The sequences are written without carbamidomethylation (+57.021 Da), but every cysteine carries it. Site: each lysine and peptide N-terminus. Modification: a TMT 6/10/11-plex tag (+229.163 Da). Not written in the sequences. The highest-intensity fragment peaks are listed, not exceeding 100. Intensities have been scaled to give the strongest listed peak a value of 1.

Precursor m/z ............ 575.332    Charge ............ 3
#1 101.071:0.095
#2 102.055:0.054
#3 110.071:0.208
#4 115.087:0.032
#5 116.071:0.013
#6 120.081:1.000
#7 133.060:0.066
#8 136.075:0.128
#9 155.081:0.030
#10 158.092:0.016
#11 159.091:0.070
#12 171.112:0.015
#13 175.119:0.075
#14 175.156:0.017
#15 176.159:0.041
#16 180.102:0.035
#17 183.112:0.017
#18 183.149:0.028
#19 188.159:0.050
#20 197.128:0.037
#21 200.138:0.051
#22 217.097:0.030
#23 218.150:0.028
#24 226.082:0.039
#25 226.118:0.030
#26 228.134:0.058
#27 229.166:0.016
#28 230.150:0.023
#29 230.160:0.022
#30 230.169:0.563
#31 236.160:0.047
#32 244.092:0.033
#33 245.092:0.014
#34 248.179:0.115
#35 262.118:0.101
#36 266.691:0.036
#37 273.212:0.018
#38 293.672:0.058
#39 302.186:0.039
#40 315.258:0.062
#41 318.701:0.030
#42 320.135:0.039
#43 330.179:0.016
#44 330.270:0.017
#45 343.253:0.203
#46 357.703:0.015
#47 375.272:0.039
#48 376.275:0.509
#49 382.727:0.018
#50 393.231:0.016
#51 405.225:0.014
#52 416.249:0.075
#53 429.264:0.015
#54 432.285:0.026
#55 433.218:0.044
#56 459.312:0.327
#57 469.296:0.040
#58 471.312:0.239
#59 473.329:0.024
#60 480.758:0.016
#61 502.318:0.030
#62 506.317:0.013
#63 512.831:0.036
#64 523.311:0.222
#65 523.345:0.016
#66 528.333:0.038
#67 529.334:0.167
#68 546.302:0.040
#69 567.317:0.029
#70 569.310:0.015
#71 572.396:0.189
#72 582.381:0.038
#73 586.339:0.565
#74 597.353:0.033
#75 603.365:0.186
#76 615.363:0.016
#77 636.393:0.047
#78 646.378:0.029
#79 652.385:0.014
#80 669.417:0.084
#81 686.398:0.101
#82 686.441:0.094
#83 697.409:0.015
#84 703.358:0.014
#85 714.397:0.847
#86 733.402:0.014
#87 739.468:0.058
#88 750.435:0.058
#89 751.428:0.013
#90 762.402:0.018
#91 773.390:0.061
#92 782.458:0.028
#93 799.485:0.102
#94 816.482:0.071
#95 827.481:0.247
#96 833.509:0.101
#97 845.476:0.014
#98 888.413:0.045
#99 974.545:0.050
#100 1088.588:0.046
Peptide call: LQDQIFNLM[Oxidation]K, almost certain, 99%
Mods: oxidation on M9
Calculated mass: 1722.9744 Da
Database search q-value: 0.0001
Measured neutral mass: 1722.974 Da
Annotated peaks:
376.275  y1
523.311  y2
636.393  y3
318.701  y3 2+
750.435  y4
343.253  b1
471.312  b2
586.339  b3
714.397  b4
827.481  b5
974.545  b6
1088.588  b7
459.312  y2-CH4SO
572.396  y3-CH4SO
686.441  y4-CH4SO
833.509  y5-CH4SO
569.310  b3-NH3
315.258  a1
686.398  a4
799.485  a5
200.138  internal-NL-CO
228.134  internal-NL
244.092  internal-QD
262.118  internal-FN
101.071  imm(Q)
120.081  imm(F)
230.169  tag ion

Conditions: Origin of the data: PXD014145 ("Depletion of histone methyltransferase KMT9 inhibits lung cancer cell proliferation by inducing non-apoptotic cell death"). The sample under study is from Homo sapiens. Sample details: strain: A549; material: cells; time: 3 days after transfection; medium: DMEM with 10% fetal calf serum; mixed conditions: siControl and siKMT9alpha knock-down, 4 replicates each. Digestion: trypsin. The measurements used Q Exactive as the mass spectrometer and HCD for fragmentation.